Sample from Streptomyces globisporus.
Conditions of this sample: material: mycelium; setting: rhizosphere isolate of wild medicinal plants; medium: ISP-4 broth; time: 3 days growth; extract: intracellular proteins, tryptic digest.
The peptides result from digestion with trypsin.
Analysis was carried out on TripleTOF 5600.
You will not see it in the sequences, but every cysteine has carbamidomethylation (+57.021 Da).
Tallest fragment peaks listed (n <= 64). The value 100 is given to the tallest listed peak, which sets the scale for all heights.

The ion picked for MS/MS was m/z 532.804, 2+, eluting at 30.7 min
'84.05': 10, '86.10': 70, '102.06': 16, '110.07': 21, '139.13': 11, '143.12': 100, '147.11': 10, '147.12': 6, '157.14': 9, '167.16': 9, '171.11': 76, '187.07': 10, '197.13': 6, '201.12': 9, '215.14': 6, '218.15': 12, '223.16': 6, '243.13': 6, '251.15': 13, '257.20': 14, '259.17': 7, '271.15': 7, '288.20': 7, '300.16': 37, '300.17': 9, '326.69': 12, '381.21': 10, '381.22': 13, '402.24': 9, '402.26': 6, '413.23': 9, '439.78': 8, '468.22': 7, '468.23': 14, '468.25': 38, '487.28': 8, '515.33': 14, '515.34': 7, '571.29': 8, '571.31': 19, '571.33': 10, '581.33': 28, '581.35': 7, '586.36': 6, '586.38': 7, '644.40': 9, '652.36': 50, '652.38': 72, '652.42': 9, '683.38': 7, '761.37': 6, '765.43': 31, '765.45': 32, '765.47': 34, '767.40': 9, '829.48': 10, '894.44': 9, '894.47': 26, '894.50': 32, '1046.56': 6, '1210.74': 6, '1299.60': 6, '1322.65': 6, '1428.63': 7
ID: GLELALSYAK - 99%
Mods: none; Molecular formula: C49H81N11O15; Theoretical neutral mass: 1063.5914 Da; Bond coverage: 8 of 9; From protein: Ketol-acid reductoisomerase (NADP(+)) (ilvC, A0A423UYU1); Location: 161-170; Species: Streptomyces globisporus; Neutral mass: 1063.593 Da
Assignments: {"84.05": "Imm-E-H2O", "86.10": "Imm-L/I", "102.06": "Imm-E", "143.12": "a2", "147.11": "y1", "171.11": "b2", "201.12": "y2-NH3", "215.14": "int LE-CO", "218.15": "y2", "243.13": "int LE", "300.16": "b3", "326.69": "y6^2", "381.22": "y3", "413.23": "b4", "468.25": "y4", "581.33": "y5", "652.36": "y6", "765.45": "y7", "894.50": "y8"}